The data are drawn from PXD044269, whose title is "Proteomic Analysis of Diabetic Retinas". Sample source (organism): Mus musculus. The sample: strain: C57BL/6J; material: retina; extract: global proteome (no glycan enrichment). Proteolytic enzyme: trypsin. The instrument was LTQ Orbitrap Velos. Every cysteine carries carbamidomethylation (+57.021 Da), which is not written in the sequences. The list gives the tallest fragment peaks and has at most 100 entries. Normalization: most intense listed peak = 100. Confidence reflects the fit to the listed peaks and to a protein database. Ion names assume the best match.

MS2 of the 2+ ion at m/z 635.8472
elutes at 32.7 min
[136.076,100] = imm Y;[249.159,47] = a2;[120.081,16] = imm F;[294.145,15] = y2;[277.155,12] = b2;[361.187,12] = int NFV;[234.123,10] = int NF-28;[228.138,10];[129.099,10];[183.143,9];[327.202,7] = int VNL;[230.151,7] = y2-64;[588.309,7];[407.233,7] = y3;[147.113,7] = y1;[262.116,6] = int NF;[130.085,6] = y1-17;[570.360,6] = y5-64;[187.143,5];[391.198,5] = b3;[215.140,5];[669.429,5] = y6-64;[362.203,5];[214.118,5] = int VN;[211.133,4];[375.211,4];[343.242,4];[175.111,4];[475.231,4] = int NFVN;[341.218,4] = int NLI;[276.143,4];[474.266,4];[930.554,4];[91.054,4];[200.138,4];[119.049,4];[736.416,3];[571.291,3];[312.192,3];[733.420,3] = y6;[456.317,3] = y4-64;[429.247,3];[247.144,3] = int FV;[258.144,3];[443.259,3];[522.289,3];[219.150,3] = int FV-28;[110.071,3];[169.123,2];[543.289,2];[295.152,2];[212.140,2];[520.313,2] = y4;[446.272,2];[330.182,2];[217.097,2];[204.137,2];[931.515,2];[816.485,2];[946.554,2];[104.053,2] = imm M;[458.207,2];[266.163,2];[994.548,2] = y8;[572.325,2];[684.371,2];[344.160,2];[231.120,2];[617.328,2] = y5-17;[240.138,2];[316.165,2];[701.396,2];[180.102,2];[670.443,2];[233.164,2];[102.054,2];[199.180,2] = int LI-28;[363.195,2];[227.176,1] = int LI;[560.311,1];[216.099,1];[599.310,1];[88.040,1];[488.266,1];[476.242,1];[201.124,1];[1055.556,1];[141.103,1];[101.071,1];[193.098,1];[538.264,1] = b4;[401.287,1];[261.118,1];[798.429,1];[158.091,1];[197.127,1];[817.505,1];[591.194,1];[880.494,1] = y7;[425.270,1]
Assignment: YLNFVNLIM(ox)K (confidence 0.99)
Modifications: oxidation on M9 | Monoisotopic mass: 1269.6791 Da | Share of listed intensity explained: 62% | Cleavages seen: 7 of 9 | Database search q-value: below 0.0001 | Protein: Rod cGMP-specific 3',5'-cyclic phosphodiesterase subunit alpha (Pde6a, P27664) | Location: 214-223 | Measured neutral mass: 1269.680 Da